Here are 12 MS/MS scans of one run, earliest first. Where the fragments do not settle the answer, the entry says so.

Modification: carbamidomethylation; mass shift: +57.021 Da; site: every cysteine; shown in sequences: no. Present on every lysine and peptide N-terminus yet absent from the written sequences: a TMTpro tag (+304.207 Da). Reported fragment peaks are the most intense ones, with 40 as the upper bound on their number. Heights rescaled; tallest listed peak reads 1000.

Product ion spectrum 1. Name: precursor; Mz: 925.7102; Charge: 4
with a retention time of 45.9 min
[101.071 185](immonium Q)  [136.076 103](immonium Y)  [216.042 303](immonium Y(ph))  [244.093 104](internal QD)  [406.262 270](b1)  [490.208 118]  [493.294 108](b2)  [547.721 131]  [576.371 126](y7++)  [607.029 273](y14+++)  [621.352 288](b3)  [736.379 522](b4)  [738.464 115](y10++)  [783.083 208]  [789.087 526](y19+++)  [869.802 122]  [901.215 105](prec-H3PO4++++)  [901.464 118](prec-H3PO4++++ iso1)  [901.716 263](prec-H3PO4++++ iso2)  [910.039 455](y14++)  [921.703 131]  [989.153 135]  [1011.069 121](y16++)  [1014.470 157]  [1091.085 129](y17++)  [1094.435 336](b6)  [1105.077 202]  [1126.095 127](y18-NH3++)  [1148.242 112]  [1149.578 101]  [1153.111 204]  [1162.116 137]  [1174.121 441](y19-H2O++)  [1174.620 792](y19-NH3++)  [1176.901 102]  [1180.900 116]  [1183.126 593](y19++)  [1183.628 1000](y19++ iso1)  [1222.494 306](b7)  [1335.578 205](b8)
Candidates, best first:
1) TSQDY(+79.97)DQLPSCSDGSQAPARPPKPRPR 0.90
Calculated monoisotopic mass: 3698.8122 Da
Explained intensity: 80%
Bond coverage: 12 of 26
Protein: E3 ubiquitin-protein ligase CBL-B (CBLB, Q13191)
Protein positions: 885-911
Measured neutral mass: 3698.812 Da
Order not fixed by the main ion series: Y5-D6, P9-S10, S12-D13, G14-A17, P18-R20, P21-R27

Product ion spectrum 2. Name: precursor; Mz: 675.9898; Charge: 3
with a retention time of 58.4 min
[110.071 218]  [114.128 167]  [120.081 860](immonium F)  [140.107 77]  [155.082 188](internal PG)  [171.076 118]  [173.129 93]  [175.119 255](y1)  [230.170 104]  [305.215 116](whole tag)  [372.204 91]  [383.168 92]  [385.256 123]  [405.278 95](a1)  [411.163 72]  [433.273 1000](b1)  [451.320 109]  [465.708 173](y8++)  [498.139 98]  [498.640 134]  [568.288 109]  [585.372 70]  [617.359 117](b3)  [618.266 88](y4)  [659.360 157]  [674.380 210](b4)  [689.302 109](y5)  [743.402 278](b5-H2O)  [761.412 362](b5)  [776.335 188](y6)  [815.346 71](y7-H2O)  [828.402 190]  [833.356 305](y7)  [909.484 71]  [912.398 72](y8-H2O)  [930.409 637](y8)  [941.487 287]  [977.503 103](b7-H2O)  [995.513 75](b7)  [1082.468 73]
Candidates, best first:
1) QPSGSFSTPGSATY(+79.97)VR 0.99
Calculated monoisotopic mass: 2024.9529 Da
Explained intensity: 68%
Bond coverage: 11 of 15
Protein: Signal-induced proliferation-associated 1-like protein 3 (SIPA1L3, O60292)
Protein positions: 1156-1171
Measured neutral mass: 2024.948 Da
Order not fixed by the main ion series: P2-S3, F6-S7, T13-V15

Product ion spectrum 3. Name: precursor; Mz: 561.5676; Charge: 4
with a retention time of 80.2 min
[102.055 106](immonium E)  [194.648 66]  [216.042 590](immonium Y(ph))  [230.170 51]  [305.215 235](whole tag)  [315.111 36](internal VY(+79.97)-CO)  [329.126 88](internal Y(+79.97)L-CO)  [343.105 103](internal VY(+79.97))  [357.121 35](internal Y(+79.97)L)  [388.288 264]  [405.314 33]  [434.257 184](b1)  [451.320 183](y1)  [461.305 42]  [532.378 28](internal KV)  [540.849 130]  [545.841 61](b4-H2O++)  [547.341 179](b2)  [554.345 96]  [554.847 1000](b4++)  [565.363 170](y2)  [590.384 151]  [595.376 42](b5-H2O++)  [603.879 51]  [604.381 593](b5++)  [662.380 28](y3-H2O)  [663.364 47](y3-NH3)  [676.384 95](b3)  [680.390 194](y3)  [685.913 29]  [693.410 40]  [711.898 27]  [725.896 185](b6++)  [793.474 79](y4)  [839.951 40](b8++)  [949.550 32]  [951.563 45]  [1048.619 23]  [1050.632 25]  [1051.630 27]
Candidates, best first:
1) EIEKVY(+79.97)LDNK 0.99
Calculated monoisotopic mass: 2242.2432 Da
Explained intensity: 79%
Bond coverage: 9 of 9
Protein: Uveal autoantigen with coiled-coil domains and ankyrin repeats (UACA, Q9BZF9)
Protein positions: 718-727
Measured neutral mass: 2242.241 Da
Order not fixed by the main ion series: none

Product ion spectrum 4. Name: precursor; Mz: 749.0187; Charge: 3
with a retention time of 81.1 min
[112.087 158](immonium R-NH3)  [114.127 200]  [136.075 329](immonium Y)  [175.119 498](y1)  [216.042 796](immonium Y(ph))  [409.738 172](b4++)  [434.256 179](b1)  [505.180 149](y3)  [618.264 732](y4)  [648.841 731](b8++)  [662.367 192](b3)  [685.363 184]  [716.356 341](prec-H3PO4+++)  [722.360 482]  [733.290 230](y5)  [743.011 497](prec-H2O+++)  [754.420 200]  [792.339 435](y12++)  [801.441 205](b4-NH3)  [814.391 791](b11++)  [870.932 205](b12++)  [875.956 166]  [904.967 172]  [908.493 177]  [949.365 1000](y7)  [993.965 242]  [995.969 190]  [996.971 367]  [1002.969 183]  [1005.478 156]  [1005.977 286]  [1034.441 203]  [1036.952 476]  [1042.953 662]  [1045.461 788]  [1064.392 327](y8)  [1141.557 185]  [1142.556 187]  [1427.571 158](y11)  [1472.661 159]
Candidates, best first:
1) ELDRYSLDSEDLY(+79.97)SR 0.99
Calculated monoisotopic mass: 2244.0272 Da
Explained intensity: 59%
Bond coverage: 9 of 14
Protein: SH3 and multiple ankyrin repeat domains protein 2 (SHANK2, Q9UPX8)
Protein positions: 955-969
Measured neutral mass: 2244.034 Da
Order not fixed by the main ion series: L2-D3, Y5-L7, S9-E10, Y13-S14

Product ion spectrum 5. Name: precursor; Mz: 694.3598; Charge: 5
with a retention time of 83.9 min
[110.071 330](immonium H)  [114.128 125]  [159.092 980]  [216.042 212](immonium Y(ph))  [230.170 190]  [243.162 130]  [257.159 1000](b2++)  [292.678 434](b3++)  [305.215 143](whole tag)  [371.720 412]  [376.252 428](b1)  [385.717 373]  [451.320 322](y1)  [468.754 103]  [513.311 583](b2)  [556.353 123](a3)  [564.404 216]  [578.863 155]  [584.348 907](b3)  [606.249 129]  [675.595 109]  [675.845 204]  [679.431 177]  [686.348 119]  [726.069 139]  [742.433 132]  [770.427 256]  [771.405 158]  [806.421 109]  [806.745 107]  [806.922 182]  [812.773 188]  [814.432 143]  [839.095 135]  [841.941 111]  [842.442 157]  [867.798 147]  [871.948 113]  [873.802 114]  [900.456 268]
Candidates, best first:
1) AHAGEKPY(+79.97)GCSECGKAFSSK 0.35
2) AHAGEKPYGCSECGKAFSS(+79.97)K 0.15
3) AHAGEKPYGCSECGKAFS(+79.97)SK 0.10
Localization is not certain.
Measured neutral mass: 3466.763 Da

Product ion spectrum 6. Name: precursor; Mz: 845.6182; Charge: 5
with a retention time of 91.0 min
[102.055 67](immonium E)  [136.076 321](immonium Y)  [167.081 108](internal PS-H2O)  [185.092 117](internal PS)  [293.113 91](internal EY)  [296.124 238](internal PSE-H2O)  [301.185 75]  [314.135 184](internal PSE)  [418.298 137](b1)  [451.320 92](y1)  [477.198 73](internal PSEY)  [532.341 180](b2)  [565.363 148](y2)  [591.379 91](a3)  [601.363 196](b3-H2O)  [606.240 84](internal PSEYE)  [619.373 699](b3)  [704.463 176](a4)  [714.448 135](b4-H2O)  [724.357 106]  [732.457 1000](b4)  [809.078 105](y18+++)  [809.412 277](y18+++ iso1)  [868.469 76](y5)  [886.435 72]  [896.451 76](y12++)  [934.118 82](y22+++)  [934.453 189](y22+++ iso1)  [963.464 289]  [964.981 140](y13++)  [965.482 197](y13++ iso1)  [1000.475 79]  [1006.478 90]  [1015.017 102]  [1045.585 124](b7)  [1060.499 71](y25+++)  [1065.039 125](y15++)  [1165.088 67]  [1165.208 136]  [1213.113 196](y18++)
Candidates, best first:
1) LNSLPSEYESGSACPAQTVHY(+79.97)RPINLSSSENK 0.80
2) LNSLPSEYESGSACPAQTVHYRPINLS(+79.97)SSENK 0.05
Localization is not certain.
Protein: Pleckstrin homology domain-containing family A member 5 (PLEKHA5, Q9HAU0)
Protein positions: 346-377
Measured neutral mass: 4223.055 Da

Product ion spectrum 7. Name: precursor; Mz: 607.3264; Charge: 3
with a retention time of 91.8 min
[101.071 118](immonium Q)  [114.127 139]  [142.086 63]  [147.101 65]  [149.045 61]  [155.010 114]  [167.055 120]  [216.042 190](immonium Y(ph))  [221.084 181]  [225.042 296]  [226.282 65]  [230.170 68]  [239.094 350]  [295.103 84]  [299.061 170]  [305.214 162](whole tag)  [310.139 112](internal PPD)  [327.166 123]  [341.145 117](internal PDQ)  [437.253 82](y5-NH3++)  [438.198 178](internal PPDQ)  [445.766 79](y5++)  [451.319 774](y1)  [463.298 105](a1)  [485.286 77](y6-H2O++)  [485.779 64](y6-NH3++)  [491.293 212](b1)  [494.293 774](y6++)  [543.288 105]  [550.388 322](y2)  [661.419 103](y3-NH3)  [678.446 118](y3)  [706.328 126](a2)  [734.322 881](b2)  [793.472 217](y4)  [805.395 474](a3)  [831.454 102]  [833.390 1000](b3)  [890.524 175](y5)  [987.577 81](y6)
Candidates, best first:
1) WY(+79.97)VPPDQVK 0.99
Calculated monoisotopic mass: 1818.9567 Da
Explained intensity: 76%
Bond coverage: 8 of 8
Protein: Arf-GAP domain and FG repeat-containing protein 2 (AGFG2, O95081)
Protein positions: 144-152
Measured neutral mass: 1818.957 Da
Order not fixed by the main ion series: none

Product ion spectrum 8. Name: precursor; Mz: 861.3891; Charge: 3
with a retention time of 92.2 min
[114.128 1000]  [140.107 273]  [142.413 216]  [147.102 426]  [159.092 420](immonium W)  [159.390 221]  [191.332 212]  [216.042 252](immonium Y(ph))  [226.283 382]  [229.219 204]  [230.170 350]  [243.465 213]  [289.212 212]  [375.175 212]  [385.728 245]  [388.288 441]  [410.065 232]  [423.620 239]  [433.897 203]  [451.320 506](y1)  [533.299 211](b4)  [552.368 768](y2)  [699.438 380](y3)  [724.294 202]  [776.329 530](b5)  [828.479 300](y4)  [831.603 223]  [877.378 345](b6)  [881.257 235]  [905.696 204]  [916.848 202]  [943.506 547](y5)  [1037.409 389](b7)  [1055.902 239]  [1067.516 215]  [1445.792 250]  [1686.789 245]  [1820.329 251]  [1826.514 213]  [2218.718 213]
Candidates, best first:
1) GGGGY(+79.97)TCQSGSGWDEFTK 0.99
Calculated monoisotopic mass: 2581.1442 Da
Explained intensity: 37%
Bond coverage: 9 of 17
Protein: Desmoplakin (DSP, P15924)
Protein positions: 168-185
Measured neutral mass: 2581.145 Da
Order not fixed by the main ion series: G1-G4, Q8-W13

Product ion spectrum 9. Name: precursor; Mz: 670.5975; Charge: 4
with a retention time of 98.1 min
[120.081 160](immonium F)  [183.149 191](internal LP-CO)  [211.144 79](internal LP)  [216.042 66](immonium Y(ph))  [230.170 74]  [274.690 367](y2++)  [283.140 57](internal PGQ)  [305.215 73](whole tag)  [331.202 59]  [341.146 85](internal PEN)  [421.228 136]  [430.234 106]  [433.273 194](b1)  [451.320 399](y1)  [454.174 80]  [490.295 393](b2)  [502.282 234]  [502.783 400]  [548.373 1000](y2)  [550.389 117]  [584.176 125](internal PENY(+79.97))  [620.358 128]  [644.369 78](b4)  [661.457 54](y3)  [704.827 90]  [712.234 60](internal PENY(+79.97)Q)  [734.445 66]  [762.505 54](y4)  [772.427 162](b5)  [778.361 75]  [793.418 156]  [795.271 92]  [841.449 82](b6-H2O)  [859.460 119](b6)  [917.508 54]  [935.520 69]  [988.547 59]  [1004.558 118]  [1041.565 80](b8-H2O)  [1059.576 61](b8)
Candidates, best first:
1) QGPGQSLSFPENY(+79.97)QTLPK 0.95
Calculated monoisotopic mass: 2678.3602 Da
Explained intensity: 65%
Bond coverage: 10 of 17
Protein: Pleckstrin homology domain-containing family A member 7 (PLEKHA7, Q6IQ23)
Protein positions: 458-475
Measured neutral mass: 2678.361 Da
Order not fixed by the main ion series: P3-G4, L7-S8, F9-Q14

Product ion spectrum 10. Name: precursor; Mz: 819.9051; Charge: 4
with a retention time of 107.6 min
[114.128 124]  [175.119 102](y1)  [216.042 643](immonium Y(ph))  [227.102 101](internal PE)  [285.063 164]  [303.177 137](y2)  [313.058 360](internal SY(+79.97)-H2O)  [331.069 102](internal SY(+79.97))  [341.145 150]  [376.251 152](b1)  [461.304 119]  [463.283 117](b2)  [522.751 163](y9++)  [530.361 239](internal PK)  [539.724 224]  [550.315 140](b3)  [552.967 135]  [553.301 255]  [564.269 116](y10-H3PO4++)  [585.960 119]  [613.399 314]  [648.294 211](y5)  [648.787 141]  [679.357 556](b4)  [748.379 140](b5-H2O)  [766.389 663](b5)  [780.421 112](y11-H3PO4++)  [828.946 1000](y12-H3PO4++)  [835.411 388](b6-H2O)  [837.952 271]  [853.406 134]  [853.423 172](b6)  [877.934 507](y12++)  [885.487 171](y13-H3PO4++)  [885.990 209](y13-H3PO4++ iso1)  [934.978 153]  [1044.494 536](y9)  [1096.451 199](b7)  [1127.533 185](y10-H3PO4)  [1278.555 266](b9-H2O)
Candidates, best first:
1) ASSESSY(+79.97)LSILPKT(+79.97)PEGISEEQR 0.99
Calculated monoisotopic mass: 3275.5861 Da
Explained intensity: 77%
Bond coverage: 12 of 22
Protein: Pleckstrin homology-like domain family B member 2 (PHLDB2, Q86SQ0)
Protein positions: 561-583
Measured neutral mass: 3275.591 Da
Order not fixed by the main ion series: L8-L11, P12-T14, P15-I18, S19-E21

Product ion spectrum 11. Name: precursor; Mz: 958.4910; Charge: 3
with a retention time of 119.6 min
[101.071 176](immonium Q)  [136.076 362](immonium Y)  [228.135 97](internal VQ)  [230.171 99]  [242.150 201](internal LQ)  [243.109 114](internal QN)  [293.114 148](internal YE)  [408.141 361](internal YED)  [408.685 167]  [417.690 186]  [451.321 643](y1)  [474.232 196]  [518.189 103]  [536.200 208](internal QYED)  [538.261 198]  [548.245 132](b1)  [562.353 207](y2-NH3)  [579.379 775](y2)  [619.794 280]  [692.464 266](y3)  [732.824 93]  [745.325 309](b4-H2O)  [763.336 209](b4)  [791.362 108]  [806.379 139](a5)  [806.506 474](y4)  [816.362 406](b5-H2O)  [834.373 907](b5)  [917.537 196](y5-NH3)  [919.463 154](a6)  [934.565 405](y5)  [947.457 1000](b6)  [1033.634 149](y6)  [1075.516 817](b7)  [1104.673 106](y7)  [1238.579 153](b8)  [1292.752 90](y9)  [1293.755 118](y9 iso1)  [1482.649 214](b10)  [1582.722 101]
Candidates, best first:
1) Y(+79.97)AGSALQYEDVSTAVQNLQK 0.99
Calculated monoisotopic mass: 2872.4505 Da
Explained intensity: 86%
Bond coverage: 15 of 19
Protein: Vacuolar protein sorting-associated protein VTA1 homolog (VTA1, Q9NP79)
Protein positions: 278-297
Measured neutral mass: 2872.451 Da
Order not fixed by the main ion series: A2-S4, E9-D10, S12-T13

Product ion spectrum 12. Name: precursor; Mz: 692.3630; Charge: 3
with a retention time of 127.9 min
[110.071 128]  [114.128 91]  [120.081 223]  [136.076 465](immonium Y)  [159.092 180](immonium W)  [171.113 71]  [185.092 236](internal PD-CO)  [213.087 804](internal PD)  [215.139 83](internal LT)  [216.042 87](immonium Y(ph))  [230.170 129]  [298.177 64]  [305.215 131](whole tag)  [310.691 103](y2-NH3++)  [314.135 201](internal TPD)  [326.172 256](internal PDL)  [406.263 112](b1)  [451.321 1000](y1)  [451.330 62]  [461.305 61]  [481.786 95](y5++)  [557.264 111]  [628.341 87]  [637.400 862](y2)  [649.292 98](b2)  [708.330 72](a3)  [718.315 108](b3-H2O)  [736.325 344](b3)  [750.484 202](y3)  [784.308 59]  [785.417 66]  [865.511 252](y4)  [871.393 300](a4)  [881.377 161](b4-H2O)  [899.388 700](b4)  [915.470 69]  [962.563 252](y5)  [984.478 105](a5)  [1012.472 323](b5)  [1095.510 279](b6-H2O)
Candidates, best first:
1) TY(+79.97)SYLTPDLWK 0.99
Calculated monoisotopic mass: 2074.0673 Da
Explained intensity: 86%
Bond coverage: 10 of 10
Protein: Small ribosomal subunit protein uS5 (RPS2, P15880)
Protein positions: 247-257
Measured neutral mass: 2074.067 Da
Order not fixed by the main ion series: none

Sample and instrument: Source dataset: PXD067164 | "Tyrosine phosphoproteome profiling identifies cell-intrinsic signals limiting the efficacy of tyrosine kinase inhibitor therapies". This one is from Homo sapiens. Digest: trypsin. The instrument was Orbitrap Exploris 480, and the fragmentation method was HCD.